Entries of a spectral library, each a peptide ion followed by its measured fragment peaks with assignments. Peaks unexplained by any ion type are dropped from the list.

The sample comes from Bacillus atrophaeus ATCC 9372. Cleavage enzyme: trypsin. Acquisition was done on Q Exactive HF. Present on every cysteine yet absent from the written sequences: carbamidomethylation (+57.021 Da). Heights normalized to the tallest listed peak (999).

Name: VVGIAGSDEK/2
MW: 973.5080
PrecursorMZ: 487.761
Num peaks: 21
72.081 824 Imm-V
84.081 78 Imm-K-17
86.097 194 Imm-L/I
129.102 196 y1-18
130.086 31 y1-17
143.118 118 GI-28 internal
147.112 88 y1
171.113 31 GI internal
171.149 999 a2
199.144 316 b2
256.165 179 b3
258.143 78 y2-18
276.155 117 y2
331.122 32 AGSD internal
391.179 42 y3
478.214 35 y4
535.234 149 y5
606.271 322 y6
719.354 32 y7
776.378 685 y8
875.440 62 y9
Posterior probability: 99%

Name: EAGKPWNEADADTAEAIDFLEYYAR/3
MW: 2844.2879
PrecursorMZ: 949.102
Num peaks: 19
201.086 148 b2
229.116 97 ID internal
246.156 122 y2
409.220 134 y3
527.222 83 PWNE internal
572.281 298 y4
684.295 102 y5-17
701.322 355 y5
713.284 106 PWNEAD internal
784.334 88 b15-18^2
814.409 311 y6
961.475 457 y7
1076.501 999 y8
1098.481 86 b10
1169.518 88 b11
1189.584 523 y9
1260.627 357 y10
1284.546 103 b12
1389.663 272 y11
Posterior probability: 99%

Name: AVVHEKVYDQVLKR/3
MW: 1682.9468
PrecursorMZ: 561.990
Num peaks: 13
136.076 141 Imm-Y
143.117 999 a2
171.112 767 b2
175.119 212 y1
237.136 162 VH internal
267.107 135 HE internal
416.299 402 y3
472.264 304 y11^3
505.286 437 y12^3
515.366 209 y4
643.424 160 y5
707.893 428 y11^2
757.425 304 y12^2
Posterior probability: 99%